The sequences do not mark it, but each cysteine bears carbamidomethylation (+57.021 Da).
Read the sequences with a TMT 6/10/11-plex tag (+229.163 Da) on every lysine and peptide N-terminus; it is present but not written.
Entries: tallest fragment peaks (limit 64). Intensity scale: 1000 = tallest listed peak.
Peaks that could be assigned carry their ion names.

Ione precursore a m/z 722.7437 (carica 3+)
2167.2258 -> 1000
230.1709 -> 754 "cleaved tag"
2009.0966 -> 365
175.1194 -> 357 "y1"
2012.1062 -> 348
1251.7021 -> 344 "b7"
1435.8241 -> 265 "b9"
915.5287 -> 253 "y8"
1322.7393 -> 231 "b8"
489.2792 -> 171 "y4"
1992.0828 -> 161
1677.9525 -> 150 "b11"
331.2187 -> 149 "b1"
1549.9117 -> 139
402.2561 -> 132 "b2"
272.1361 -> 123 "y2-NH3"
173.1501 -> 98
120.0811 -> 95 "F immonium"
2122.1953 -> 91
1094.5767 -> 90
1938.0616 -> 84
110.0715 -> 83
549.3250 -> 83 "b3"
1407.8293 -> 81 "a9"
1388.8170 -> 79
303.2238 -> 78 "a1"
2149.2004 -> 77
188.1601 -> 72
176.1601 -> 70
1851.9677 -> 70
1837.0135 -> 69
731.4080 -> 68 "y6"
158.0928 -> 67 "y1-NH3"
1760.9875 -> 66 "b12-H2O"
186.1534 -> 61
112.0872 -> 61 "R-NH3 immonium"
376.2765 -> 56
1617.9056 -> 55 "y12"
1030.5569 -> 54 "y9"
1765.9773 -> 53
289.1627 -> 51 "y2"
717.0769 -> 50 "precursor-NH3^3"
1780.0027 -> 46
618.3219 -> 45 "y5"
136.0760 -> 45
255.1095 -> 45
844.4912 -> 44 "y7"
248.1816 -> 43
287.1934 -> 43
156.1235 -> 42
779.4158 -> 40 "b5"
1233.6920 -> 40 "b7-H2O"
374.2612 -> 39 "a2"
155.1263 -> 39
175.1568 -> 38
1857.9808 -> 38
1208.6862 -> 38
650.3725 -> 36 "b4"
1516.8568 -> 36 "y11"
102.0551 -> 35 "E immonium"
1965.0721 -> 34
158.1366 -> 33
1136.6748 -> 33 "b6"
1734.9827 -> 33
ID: TAFTEKDALLETVNR (confidence 99%)
Mods: only the fixed ones
Theoretical neutral mass: 2165.2098 Da
Precursor mass error: -0.2 ppm
Explained intensity: 53%
Protein: GRIP and coiled-coil domain-containing protein 2 (GCC2, Q8IWJ2)
Observed mass: 2165.209 Da

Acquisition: The sample analysed here came from Homo sapiens. Experimental condition: strain: iPSC line with NKX2-1 GFP and SFTPC tdTomato reporters; material: iPSC-derived alveolar epithelial type 2 cells; genotype: doxycycline-inducible KRAS G12D in AAVS1; extract: whole proteome; tmt mix: doxycycline vs vehicle. The peptides result from digestion with trypsin. MS used: Q Exactive HF-X. Fragments with a clear isotope pattern were recalculated as singly charged ions.